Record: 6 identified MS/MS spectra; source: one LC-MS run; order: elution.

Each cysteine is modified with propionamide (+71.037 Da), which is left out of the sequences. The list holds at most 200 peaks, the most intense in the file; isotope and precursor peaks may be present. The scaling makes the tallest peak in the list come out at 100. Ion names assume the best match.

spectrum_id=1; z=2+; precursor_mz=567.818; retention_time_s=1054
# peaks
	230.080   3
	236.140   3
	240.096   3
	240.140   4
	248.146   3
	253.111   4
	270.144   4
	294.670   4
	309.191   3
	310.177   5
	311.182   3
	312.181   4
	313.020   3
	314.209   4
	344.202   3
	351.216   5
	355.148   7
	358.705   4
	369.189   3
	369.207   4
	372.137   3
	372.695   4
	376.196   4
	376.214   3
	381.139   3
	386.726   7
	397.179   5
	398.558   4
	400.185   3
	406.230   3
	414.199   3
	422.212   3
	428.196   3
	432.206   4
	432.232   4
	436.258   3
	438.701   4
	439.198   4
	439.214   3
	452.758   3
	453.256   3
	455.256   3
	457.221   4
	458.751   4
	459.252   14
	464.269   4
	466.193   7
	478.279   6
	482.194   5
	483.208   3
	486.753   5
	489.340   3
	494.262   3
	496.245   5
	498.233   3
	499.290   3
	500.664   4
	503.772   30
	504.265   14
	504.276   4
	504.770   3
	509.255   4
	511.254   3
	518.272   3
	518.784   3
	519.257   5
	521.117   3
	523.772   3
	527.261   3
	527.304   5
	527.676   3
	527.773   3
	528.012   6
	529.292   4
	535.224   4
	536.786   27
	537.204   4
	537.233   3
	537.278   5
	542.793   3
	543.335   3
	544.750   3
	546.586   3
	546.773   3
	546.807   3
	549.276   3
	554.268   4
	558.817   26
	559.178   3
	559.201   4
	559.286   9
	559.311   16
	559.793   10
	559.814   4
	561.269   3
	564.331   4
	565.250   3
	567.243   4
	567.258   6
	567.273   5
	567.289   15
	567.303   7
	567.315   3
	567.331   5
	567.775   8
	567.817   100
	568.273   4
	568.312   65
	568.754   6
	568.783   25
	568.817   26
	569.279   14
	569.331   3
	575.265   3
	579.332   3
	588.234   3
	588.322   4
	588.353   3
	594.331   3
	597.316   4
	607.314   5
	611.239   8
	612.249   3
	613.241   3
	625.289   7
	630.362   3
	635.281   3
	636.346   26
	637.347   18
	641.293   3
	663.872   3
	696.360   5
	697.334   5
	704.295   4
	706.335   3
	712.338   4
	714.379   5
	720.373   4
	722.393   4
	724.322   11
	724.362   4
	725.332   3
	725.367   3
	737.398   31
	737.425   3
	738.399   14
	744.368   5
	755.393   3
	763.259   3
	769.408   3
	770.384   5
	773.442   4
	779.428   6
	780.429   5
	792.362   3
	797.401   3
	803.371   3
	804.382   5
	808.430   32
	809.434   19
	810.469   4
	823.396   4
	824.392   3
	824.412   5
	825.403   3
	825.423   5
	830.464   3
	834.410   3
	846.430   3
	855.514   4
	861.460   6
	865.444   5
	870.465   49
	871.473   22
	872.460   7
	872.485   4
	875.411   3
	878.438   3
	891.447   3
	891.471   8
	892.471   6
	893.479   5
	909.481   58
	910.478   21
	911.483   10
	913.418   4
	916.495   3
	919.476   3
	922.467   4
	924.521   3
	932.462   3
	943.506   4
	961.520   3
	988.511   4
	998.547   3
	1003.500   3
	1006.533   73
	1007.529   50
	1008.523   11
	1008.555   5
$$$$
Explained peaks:
270.144 b(6)-NH3^2
309.191 b(3)-H2O
310.177 b(3)-NH3
369.207 y(7)^2
478.279 y(4)
499.290 b(5)
503.772 y(10)^2
504.276 y(10)^2 13C
558.817 prec-H2O^2
559.311 prec-NH3^2
559.814 prec-NH3^2 13C
567.817 prec^2
579.332 y(5)
636.346 y(6)
637.347 y(6) 13C
720.373 y(7)-NH3
737.398 y(7)
738.399 y(7) 13C
808.430 y(8)
809.434 y(8) 13C
861.460 b(9)
891.471 y(9)-H2O
892.471 y(9)-H2O 13C
893.479 y(9)-H2O 13C2
909.481 y(9)
910.478 y(9) 13C
911.483 y(9) 13C2
943.506 b(10)-NH3
988.511 y(10)-H2O
1006.533 y(10)
1007.529 y(10) 13C
Suggested sequence: KPTATGTFGVR [firm]

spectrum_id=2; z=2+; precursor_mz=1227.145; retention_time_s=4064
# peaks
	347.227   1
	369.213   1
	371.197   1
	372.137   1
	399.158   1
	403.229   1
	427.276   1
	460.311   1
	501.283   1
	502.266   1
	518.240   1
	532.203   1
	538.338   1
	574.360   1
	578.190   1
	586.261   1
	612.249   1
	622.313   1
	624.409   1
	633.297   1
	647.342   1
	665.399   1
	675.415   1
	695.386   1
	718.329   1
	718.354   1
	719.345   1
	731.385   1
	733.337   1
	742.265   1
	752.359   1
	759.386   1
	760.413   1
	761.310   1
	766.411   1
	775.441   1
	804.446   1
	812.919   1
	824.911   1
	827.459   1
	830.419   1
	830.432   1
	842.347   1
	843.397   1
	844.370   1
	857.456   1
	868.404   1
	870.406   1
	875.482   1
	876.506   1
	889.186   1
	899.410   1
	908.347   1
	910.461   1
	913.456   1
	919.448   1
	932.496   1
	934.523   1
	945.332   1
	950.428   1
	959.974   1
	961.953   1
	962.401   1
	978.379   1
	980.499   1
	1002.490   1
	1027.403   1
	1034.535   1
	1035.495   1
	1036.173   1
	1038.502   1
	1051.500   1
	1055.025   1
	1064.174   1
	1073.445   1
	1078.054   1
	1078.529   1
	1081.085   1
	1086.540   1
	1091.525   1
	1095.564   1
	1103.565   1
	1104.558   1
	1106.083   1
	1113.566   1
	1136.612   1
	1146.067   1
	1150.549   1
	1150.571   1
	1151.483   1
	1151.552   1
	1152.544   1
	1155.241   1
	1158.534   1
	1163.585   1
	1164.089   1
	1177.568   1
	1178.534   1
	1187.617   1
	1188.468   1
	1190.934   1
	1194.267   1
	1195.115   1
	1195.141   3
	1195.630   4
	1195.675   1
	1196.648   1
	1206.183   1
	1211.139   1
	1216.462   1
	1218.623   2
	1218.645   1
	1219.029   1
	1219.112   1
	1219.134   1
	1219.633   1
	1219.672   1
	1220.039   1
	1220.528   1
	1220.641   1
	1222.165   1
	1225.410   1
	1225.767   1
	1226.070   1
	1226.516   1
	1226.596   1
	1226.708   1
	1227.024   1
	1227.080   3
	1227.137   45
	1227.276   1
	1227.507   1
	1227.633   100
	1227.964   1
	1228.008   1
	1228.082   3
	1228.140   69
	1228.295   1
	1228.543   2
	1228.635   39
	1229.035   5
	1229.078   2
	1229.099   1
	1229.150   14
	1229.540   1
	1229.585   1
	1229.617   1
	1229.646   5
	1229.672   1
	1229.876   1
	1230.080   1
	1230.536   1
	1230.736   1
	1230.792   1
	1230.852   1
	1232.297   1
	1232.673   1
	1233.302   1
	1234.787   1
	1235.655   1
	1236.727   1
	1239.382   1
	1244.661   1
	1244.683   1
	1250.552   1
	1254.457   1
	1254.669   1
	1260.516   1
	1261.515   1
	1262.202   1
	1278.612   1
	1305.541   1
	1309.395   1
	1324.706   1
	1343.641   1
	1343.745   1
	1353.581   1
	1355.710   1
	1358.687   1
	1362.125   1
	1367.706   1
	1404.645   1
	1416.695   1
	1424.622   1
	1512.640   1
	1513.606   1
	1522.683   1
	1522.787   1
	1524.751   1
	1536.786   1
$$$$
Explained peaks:
347.227 y(3)
371.197 b(3)
460.311 y(4)
518.240 b(4)
574.360 y(5)
675.415 y(6)
695.386 b(6)-CH4SO
731.385 a(6)
759.386 b(6)
760.413 y(14)-NH3^2
804.446 y(7)
830.419 b(7)
857.456 y(8)-H2O
875.482 y(8)
932.496 y(9)
1078.529 y(10)-NH3
1095.564 y(10)
1103.565 b(20)^2
1106.083 y(20)^2
1113.566 b(10)-H2O
1195.141 prec-CH4SO^2
1218.623 prec-NH3^2
1227.137 prec^2
1227.633 prec^2 13C
1244.661 b(11)
1358.687 b(12)
Suggested sequence: KNQM(ox)QIASTLLNYGAETNIVTK [firm]

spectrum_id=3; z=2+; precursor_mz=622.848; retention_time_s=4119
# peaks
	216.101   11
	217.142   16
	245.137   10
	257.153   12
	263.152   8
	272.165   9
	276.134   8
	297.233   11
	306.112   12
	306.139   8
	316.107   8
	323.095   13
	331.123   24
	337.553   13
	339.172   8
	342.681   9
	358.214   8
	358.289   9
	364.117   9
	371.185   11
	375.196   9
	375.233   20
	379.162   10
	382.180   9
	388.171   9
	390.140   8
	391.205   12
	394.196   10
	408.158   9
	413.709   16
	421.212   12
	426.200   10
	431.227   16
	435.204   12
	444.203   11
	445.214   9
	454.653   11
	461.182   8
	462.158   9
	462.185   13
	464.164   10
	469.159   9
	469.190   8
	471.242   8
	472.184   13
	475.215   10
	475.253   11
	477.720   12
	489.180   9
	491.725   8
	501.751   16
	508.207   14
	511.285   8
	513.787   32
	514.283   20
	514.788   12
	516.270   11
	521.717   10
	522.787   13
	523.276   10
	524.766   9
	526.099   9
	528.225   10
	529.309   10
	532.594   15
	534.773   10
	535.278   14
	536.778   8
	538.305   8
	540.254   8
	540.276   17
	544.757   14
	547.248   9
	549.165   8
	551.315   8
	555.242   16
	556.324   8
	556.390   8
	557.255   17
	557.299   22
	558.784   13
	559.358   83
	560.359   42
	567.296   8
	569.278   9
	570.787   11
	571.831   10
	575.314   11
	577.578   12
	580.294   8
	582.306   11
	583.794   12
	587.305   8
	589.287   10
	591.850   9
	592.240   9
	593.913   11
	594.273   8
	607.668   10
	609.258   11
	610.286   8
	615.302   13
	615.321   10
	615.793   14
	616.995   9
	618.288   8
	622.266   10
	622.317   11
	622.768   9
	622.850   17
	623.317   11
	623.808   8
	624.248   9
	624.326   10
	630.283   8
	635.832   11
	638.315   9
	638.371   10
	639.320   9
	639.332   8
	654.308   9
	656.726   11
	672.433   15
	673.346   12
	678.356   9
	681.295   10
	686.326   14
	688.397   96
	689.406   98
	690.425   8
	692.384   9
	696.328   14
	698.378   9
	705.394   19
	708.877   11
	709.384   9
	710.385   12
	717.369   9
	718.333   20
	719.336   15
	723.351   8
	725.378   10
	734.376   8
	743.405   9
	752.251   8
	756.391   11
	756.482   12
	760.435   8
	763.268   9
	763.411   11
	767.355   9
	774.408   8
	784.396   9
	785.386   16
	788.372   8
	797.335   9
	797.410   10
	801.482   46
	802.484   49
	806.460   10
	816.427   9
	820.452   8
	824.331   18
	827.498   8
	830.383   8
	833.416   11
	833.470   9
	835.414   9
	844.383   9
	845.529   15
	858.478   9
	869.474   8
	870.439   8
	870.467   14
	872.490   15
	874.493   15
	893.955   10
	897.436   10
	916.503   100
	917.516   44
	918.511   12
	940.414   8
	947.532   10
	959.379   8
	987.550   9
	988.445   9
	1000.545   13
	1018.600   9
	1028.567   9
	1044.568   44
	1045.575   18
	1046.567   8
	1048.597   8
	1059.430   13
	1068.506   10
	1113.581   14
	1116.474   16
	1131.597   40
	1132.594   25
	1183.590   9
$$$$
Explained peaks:
331.123 SQD internal
358.214 y(3)-NH3
375.233 y(3)
426.200 b(4)-H2O
444.203 b(4)
513.787 y(9)-H2O^2
522.787 y(9)^2
540.276 b(5)-NH3
557.299 b(5)
559.358 y(5)
560.359 y(5) 13C
686.326 b(6)
688.397 y(6)
801.482 y(7)
870.467 b(8)
916.503 y(8)
1044.568 y(9)
1045.575 y(9) 13C
1113.581 y(10)-H2O
1131.597 y(10)
1132.594 y(10) 13C
Suggested sequence: LSQDLEALLSR [firm]

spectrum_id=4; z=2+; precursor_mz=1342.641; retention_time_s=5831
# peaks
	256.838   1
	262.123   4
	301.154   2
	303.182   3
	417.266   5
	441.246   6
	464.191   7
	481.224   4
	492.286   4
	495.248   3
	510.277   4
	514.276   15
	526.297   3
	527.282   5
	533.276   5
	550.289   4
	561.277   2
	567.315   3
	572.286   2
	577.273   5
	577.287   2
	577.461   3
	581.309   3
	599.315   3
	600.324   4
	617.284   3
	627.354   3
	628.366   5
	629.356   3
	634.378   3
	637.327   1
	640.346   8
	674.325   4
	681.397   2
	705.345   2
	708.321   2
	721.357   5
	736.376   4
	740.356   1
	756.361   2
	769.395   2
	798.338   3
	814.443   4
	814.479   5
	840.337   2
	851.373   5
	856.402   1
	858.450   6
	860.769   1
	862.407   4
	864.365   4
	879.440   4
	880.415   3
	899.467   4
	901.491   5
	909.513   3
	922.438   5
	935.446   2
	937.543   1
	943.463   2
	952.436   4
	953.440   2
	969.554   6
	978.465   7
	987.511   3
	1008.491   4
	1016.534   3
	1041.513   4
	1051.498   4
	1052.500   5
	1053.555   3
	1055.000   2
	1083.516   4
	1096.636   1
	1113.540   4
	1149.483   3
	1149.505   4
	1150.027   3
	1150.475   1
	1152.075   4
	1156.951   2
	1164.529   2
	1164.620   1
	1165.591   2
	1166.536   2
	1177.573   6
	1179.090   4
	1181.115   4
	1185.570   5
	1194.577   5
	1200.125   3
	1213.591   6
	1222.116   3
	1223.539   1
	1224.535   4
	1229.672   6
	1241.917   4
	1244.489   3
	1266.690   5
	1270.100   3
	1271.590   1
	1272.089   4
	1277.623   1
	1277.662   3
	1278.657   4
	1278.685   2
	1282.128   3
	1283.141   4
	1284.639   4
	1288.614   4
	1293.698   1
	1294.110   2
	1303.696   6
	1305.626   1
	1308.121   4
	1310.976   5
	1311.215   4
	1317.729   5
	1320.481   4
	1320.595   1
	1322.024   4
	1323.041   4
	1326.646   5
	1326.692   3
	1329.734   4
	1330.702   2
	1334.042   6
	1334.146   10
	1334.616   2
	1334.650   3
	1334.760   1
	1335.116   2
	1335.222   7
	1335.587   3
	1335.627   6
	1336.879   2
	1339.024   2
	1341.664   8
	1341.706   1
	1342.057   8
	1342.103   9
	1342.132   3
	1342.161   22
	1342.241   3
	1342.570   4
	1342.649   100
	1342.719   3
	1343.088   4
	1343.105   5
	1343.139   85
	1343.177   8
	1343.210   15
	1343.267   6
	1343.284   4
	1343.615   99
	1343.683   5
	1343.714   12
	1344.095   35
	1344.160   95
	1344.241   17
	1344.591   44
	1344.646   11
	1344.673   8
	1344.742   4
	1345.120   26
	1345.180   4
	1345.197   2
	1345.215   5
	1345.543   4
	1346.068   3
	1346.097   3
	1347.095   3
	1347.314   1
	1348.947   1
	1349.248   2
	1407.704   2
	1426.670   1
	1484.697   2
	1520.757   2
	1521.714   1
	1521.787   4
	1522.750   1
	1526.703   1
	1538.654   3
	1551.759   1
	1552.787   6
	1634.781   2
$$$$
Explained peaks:
262.123 b(2)
464.191 b(4)
577.273 b(5)
617.284 b(6)-NH3
851.373 y(7)
952.436 y(8)
953.440 y(8) 13C
978.465 b(9)
1051.498 y(9)
1164.529 b(11)
1277.662 y(11)
1278.657 y(11) 13C
1334.146 prec-NH3^2
1334.650 prec-NH3^2 13C
1520.757 y(14)
Suggested sequence: NFAMIGLGCGEGGEIIVTDMDTIEK [good]

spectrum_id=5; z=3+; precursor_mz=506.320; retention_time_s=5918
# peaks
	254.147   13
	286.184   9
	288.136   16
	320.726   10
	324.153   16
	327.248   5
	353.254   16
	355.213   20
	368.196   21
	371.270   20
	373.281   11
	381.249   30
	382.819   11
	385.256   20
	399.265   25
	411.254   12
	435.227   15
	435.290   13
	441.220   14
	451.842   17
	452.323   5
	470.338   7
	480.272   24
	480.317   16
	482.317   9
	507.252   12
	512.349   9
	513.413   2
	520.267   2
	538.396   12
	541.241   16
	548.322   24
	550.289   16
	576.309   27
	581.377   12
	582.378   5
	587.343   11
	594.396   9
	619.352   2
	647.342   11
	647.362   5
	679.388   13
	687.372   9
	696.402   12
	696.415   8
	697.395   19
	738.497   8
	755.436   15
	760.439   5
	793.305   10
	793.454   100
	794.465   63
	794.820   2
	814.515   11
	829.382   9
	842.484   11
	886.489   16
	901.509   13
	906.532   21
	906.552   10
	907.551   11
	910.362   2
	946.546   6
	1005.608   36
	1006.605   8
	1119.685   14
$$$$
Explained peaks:
355.213 y(3)
381.249 b(4)-H2O
399.265 b(4)
512.349 b(5)
581.377 y(5)
582.378 y(5) 13C
679.388 y(6)-NH3
696.402 y(6)
793.454 y(7)
906.532 y(8)
1005.608 y(9)
1006.605 y(9) 13C
Suggested sequence: LLTALVLPDLLHAK [firm]

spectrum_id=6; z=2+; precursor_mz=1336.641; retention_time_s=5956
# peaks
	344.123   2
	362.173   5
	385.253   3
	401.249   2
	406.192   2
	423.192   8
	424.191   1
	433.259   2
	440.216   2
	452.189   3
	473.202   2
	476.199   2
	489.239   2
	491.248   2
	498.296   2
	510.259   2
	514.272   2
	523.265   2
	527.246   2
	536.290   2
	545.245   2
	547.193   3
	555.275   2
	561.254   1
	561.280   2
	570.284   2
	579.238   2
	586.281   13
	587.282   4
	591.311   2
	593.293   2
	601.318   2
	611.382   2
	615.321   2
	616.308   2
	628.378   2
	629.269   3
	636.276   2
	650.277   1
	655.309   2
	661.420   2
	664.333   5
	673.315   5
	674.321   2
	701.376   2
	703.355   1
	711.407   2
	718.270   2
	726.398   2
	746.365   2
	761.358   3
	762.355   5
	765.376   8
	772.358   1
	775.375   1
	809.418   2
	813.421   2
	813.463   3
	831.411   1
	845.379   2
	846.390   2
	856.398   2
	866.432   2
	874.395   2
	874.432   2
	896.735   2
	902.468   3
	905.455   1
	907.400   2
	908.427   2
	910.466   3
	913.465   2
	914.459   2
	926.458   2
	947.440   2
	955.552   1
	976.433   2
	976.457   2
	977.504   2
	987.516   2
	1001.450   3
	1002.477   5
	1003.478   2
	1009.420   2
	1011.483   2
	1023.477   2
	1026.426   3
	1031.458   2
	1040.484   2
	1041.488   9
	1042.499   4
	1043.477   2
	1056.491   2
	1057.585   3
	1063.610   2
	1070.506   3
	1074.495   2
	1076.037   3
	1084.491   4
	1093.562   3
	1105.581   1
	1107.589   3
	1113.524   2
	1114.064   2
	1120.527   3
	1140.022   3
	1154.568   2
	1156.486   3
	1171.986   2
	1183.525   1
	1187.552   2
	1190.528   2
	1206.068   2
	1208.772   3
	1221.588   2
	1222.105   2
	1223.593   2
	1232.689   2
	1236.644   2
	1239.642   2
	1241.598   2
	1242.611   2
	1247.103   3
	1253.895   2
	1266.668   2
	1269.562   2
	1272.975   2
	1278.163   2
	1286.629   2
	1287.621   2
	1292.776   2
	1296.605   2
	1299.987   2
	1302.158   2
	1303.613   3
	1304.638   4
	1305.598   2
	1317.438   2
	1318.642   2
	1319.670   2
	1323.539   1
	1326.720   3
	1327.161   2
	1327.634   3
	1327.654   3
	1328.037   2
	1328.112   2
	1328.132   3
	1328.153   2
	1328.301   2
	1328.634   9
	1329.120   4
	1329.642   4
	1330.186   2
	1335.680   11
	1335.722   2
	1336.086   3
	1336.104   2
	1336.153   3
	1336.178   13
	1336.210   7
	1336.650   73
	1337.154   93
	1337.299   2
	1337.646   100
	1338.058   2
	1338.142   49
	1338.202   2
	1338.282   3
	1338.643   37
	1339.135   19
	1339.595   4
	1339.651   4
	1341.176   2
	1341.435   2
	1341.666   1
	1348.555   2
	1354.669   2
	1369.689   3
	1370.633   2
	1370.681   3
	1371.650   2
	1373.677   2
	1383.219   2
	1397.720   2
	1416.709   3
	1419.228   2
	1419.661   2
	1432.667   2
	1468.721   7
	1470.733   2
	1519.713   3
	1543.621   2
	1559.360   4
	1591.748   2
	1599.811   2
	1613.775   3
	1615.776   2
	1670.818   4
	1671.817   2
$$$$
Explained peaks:
423.192 y(3)
424.191 y(3) 13C
473.202 b(4)
491.248 IEFT internal
586.281 b(5)
587.282 b(5) 13C
655.309 b(6)-H2O
664.333 y(5)
673.315 b(6)
674.321 b(6) 13C
765.376 y(6)
856.398 b(8)-NH3
1002.477 b(9)
1003.478 b(9) 13C
1023.477 y(8)-H2O
1041.488 y(8)
1042.499 y(8) 13C
1056.491 b(10)-NH3
1154.568 y(9)
1221.588 y(21)^2
1223.593 y(10)-H2O
1241.598 y(10)
1242.611 y(10) 13C
1303.613 b(12)
1304.638 prec-CH4SO^2
1327.634 prec-H2O^2
1328.112 prec-NH3^2
1336.650 prec^2
1337.154 prec^2 13C
1337.646 prec^2 13C2
1338.142 prec^2 13C3
1369.689 y(11)
1370.681 y(11) 13C
1468.721 y(12)
1613.775 b(15)-H2O
1670.818 y(14)
1671.817 y(14) 13C
Suggested sequence: TENQISSLEAMVQSIEFTQIEM(ox)K [good]

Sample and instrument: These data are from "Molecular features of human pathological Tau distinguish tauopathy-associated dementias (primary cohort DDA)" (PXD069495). Derived from Homo sapiens. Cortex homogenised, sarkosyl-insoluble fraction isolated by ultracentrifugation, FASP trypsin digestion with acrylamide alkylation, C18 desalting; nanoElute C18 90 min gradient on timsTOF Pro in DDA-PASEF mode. Sample details: material: cerebral cortex; clinical group: chronic traumatic encephalopathy; extract: sarkosyl-insoluble fraction. Protease: trypsin. Instrument of acquisition: timsTOF Pro.